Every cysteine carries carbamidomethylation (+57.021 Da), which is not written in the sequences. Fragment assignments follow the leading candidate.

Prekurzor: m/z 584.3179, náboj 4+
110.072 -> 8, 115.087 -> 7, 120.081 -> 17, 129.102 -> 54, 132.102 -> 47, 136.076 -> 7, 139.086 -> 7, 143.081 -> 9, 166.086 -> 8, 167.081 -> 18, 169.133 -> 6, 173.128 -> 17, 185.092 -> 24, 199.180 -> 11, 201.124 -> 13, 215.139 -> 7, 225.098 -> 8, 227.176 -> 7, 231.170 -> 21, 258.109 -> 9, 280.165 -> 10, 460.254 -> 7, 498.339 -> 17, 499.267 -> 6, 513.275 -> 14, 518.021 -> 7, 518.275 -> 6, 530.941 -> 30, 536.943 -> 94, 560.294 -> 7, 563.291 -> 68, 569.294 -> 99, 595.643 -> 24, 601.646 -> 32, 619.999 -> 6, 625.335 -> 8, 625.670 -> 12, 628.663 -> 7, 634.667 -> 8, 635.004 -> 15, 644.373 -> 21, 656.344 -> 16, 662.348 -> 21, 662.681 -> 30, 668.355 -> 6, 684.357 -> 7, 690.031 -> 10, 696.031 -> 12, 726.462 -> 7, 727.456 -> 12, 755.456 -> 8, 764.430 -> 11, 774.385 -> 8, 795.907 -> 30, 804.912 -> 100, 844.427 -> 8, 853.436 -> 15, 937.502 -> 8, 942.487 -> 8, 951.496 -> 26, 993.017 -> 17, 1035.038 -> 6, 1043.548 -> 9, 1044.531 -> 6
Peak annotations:
ion	m/z
y1 +L	132.102
y2 +V	231.170
b6	774.385
b13(2+)	804.912
b13(3+)	536.943
b14(2+) +P	853.436
b14(3+)	569.294
b15(3+) +P	601.646
b16(2+) +V	951.496
b16(3+)	634.667
b17(3+) +T	668.355
b13-18(2+)	795.907
b14-18(2+)	844.427
b16-18(2+)	942.487
b17-18(2+)	993.017
b18-18(2+)	1043.548
a2	215.139
internal VT-28	173.128
internal VT	201.124
imm. H	110.072
b16(3+) 13C	635.004
Suggested sequence: EIKKCDLHRLEEGPPVTTVL (good)
PTMs: only the fixed ones | Calculated monoisotopic mass: 2333.2413 Da | Precursor mass error: +0.5 ppm | Cleavages seen: 8 of 19 | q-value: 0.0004 | Protein match: Pyruvate dehydrogenase E1 component subunit alpha, somatic form, mitochondrial (PDHA1, P08559) | Position in protein: 37-56 | Observed mass: 2333.242 Da | Stretches of unproven order: E1-D6, L7-G13

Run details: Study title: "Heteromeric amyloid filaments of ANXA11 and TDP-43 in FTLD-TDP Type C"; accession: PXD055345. Source organism: Homo sapiens. Proteolysis: chymotrypsin. MS instrument: Q Exactive Plus | fragmentation: HCD.